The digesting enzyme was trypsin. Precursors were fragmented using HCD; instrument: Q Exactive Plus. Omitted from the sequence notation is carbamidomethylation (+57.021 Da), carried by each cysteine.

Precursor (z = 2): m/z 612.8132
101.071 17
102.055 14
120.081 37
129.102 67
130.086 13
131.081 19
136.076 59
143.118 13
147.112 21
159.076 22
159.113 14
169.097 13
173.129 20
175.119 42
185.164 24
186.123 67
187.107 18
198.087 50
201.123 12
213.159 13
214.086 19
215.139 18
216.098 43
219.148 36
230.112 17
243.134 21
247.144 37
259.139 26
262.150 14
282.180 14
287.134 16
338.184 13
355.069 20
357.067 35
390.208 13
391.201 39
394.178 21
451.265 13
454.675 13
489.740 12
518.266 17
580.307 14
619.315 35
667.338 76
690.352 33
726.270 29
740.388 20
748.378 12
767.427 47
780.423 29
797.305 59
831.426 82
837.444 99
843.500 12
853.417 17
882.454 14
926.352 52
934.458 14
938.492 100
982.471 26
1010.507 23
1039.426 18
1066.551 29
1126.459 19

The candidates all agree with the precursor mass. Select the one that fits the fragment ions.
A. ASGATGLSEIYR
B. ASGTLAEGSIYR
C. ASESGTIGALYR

Candidate A: ASGATGLSEIYR.

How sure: 99%
Fragment annotation:
m/z 938.492: y8
m/z 837.444: y7
m/z 667.338: y5
m/z 136.076: Imm-Y
m/z 198.087: b3-H2O
m/z 216.098: b3
m/z 175.119: y1
m/z 1066.551: y10
m/z 780.423: y6
m/z 259.139: a4
m/z 159.076: b2
m/z 131.081: a2
m/z 230.112: internal-GAT
m/z 287.134: b4
m/z 102.055: Imm-E
m/z 580.307: y4
m/z 451.265: y3
m/z 338.184: y2